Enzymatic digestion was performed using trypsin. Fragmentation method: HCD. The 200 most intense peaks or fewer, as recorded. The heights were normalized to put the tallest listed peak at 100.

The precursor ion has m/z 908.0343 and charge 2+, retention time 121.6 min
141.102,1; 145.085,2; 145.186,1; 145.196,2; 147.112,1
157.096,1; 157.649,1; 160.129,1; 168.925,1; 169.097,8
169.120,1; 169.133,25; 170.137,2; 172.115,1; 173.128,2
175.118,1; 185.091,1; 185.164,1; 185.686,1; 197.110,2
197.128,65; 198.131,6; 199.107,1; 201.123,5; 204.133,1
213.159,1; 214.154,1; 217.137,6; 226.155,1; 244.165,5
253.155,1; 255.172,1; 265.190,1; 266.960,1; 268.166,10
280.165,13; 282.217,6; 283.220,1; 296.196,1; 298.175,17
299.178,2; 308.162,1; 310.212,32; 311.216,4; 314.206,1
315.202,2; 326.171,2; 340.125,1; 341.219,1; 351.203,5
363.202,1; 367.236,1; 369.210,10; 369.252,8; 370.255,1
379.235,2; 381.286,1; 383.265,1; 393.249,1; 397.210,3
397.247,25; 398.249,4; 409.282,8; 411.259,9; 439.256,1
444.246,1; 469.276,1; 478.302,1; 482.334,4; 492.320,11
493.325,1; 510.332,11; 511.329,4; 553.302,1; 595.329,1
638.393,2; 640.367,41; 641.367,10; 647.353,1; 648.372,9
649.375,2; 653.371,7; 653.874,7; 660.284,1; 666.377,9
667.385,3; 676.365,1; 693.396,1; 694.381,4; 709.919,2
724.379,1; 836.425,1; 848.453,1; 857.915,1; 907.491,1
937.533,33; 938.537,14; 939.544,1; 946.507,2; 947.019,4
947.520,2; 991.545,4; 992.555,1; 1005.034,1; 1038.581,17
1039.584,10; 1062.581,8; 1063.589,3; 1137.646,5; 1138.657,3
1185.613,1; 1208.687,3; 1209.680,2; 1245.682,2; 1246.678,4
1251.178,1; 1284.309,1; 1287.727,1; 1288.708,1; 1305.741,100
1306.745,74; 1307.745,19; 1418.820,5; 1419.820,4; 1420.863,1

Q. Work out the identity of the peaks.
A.
* 141.102 = int PA-CO
* 147.112 = y_1+
* 157.096 = int PS-CO
* 169.097 = int PA
* 169.133 = int PV-CO
* 170.137 = int PV-CO isotope
* 173.128 = a_2+
* 185.091 = int PS
* 185.164 = int VI-CO
* 197.128 = int PV
* 198.131 = int PV isotope
* 199.107 = int TP
* 201.123 = b_2+
* 213.159 = int VI
* 226.155 = y_2-H2O+
* 244.165 = y_2+
* 268.166 = int PAV
* 280.165 = b_3-H2O+
* 298.175 = b_3+
* 299.178 = b_3+ isotope
* 308.162 = int PVE-H2O
* 310.212 = int PVI
* 311.216 = int PVI isotope
* 315.202 = y_3+
* 326.171 = int PVE
* 369.210 = int PAVT
* 369.252 = a_4+
* 370.255 = a_4+ isotope
* 379.235 = b_4-H2O+
* 397.210 = int PVEA
* 397.247 = b_4+
* 398.249 = b_4+ isotope
* 411.259 = int TPVI
* 439.256 = int IPVE
* 444.246 = y_4+
* 469.276 = y_9++
* 478.302 = int PVIPA
* 482.334 = a_5+
* 492.320 = b_5-H2O+
* 493.325 = b_5-H2O+ isotope
* 510.332 = b_5+
* 640.367 = y_6+
* 641.367 = y_6+ isotope
* 653.371 = y_13++
* 653.874 = y_13++ isotope
* 709.919 = y_14++
* 937.533 = y_9+
* 938.537 = y_9+ isotope
* 939.544 = y_9+ 2nd isotope
* 1038.581 = y_10+
* 1039.584 = y_10+ isotope
* 1137.646 = y_11+
* 1138.657 = y_11+ isotope
* 1208.687 = y_12+
* 1209.680 = y_12+ isotope
* 1287.727 = y_13-H2O+
* 1288.708 = y_13-NH3+
* 1305.741 = y_13+
* 1306.745 = y_13+ isotope
* 1307.745 = y_13+ 2nd isotope
* 1418.820 = y_14+
* 1419.820 = y_14+ isotope

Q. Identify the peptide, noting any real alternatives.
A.
1. VTPVIPAVTPSIPVEAPK, confident, 99%

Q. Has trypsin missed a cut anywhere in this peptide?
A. No missed sites.

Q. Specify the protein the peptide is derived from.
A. FHA domain-containing protein (B9G79_14330, A0A1Z3NAZ7, Bdellovibrio bacteriovorus), residues 145 to 162.

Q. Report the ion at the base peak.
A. m/z 1305.741 is due to y_13+, that is, the last 13 residues (PAVTPSIPVEAPK), charge 1+.